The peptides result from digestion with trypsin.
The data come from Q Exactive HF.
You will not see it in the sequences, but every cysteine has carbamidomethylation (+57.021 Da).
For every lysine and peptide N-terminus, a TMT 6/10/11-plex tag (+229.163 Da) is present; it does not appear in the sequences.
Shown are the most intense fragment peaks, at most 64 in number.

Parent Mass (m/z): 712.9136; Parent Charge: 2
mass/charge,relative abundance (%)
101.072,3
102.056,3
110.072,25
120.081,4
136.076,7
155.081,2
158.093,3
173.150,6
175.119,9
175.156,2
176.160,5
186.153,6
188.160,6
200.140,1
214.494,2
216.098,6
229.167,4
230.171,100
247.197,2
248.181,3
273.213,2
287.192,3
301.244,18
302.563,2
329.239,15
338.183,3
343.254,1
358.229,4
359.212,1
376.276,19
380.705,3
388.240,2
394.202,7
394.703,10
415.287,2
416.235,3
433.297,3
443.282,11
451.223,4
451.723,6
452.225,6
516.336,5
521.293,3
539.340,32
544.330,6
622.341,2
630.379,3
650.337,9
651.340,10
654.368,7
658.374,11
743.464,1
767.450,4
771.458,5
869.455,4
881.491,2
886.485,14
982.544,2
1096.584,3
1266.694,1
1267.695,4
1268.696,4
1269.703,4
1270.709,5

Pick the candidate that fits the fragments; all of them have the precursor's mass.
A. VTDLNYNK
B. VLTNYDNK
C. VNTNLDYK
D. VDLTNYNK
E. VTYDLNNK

Option C, VNTNLDYK.

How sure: confident
Annotated peaks: 136.076: immonium Y; 230.171: tag ion; 301.244: a1; 329.239: b1; 376.276: y1; 415.287: a2; 443.282: b2; 516.336: a3; 539.340: y2; 544.330: b3; 630.379: a4; 654.368: y3; 658.374: b4; 743.464: a5; 767.450: y4; 771.458: b5; 869.455: b6-NH3; 881.491: y5; 886.485: b6; 982.544: y6; 1096.584: y7